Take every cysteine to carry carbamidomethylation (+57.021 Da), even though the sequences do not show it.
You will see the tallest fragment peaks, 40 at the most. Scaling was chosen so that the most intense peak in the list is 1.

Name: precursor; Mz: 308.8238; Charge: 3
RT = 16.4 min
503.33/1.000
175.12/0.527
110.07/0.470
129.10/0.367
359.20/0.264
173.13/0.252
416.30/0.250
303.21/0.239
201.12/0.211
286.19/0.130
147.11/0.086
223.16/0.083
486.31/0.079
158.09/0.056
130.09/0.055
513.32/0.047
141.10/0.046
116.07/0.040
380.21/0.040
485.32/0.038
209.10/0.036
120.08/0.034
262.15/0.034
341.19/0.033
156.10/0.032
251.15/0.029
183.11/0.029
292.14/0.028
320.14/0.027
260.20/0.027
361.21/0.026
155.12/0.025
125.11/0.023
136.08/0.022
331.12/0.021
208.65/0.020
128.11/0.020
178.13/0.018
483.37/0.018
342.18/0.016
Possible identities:
1. DLEAHPSR [very likely, 90%]
Modifications: none | Molecular formula: C38H61N13O14 | Error: +3.8 ppm | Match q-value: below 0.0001 | Order taken from the database: D1-H5
Peak labels:
ion	m/z
y1+	175.12
immonium H	110.07
y3+	359.20
a2+	201.12
y1-NH3+	158.09
y2+	262.15
y3-H2O+	341.19
y3-NH3+	342.18

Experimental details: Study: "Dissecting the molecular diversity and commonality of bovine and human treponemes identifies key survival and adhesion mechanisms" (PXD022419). Enzyme: trypsin. Mass spectrometer used: Q Exactive.